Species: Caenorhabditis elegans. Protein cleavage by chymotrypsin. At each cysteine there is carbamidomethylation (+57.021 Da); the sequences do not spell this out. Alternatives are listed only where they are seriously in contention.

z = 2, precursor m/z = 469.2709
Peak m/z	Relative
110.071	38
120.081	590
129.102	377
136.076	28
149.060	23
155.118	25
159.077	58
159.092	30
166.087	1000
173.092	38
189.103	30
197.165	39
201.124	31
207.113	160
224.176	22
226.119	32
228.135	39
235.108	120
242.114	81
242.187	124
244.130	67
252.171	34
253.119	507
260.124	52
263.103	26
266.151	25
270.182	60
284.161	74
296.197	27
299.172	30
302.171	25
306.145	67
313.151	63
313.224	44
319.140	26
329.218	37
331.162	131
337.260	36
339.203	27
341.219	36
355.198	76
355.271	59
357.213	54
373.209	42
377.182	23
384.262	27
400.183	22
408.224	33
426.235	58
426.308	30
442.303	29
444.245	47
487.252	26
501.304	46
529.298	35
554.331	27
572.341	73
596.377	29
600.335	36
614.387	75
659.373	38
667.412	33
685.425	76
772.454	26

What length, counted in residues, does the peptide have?
Its length is 9 residues.

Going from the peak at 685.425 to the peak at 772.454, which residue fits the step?
It works out to 87.029, which fits serine (S) (residue mass 87.032).

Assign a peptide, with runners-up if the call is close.
LKLSTAASF (99%)

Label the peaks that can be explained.
120.081	imm F
159.077	internal AS
166.087	y1
173.092	internal TA
201.124	internal LS
224.176	b2-H2O
226.119	internal TAA-H2O
235.108	y2-H2O
242.114	internal STA-H2O
242.187	b2
244.130	internal TAA
253.119	y2
260.124	internal STA
284.161	internal LST-H2O
302.171	internal LST
306.145	y3-H2O
329.218	internal KLS
331.162	internal STAA
337.260	b3-H2O
355.271	b3
373.209	internal LSTA
377.182	y4-H2O
442.303	b4
596.377	b6-H2O
614.387	b6
667.412	b7-H2O
685.425	b7
772.454	b8